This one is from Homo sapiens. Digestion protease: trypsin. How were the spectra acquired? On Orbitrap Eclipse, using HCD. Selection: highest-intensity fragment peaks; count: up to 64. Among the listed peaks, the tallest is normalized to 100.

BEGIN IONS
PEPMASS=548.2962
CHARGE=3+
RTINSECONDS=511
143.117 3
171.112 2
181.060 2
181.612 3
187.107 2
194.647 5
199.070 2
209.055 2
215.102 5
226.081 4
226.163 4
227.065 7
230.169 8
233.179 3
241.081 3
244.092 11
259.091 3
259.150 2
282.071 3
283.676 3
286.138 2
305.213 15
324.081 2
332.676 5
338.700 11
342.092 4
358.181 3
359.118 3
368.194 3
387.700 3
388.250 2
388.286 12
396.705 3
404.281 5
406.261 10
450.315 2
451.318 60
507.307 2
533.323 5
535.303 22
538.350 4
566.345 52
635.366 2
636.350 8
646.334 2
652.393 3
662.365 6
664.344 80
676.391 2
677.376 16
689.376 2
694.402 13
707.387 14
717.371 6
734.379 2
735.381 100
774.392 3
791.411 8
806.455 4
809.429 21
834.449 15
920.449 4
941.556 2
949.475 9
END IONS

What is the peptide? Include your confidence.
- [TMTpro]-TEEAVDQDK[TMTpro], very strong, 99%

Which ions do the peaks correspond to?
451.318 (y1); 226.163 (y1^2); 566.345 (y2); 283.676 (y2^2); 694.402 (y3); 809.429 (y4); 406.261 (b1); 535.303 (b2); 664.344 (b3); 735.381 (b4); 834.449 (b5); 949.475 (b6); 676.391 (y3-H2O); 677.376 (y3-NH3); 338.700 (y3-H2O^2); 791.411 (y4-H2O); 396.705 (y4-NH3^2); 646.334 (b3-H2O); 717.371 (b4-H2O); 507.307 (a2); 636.350 (a3); 707.387 (a4); 806.455 (a5); 143.117 (int. AV-CO); 171.112 (int. AV); 187.107 (int. VD-CO); 215.102 (int. VD); 241.081 (int. EE-H2O); 244.092 (int. DQ); 259.091 (int. EE); 286.138 (int. AVD); 359.118 (int. DQD); 305.213 (intact tag)

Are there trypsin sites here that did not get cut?
No.

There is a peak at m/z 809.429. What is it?
m/z 809.429 corresponds to y4, i.e. the last 4 residues (DQDK), charge 1+.

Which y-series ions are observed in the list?
y1, y2, y3 and y4.